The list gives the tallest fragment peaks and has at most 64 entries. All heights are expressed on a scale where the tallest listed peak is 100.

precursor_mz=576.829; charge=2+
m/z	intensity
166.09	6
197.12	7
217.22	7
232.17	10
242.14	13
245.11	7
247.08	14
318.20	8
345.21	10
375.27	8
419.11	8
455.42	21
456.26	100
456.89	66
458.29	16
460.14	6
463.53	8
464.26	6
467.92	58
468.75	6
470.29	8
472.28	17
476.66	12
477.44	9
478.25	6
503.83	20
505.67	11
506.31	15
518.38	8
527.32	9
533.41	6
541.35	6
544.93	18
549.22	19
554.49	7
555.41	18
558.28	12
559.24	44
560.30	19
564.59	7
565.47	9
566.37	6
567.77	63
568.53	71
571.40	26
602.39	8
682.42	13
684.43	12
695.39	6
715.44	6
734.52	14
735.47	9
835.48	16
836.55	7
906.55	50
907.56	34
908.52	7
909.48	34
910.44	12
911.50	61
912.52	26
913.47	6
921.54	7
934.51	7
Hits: {"VM[Oxidation]ATYILLGR": "99%"}
Molecular formula: C52H89N13O14S
Monoisotopic mass: 1151.6373 Da
Share of listed intensity explained: 26%
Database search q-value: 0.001
Termini: one end was not made by the enzyme
Order taken from the database: G9-R10
Marked peaks: 232.17 -> y2, 345.21 -> y3, 458.29 -> y4, 571.40 -> y5, 734.52 -> y6, 835.48 -> y7, 906.55 -> y8, 527.32 -> y9(2+), 247.08 -> b2, 318.20 -> b3, 419.11 -> b4, 695.39 -> b6, 921.54 -> b8, 567.77 -> p-18(2+), 836.55 -> y7 isotope, 907.56 -> y8 isotope

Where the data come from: Sample conditions: run type: standard; material: synthetic tryptic peptide pool. Setup: Orbitrap Fusion ETD, CID. Low-resolution MS/MS; allow 0.5 m/z on fragment masses. Sample: chemically synthesised peptides.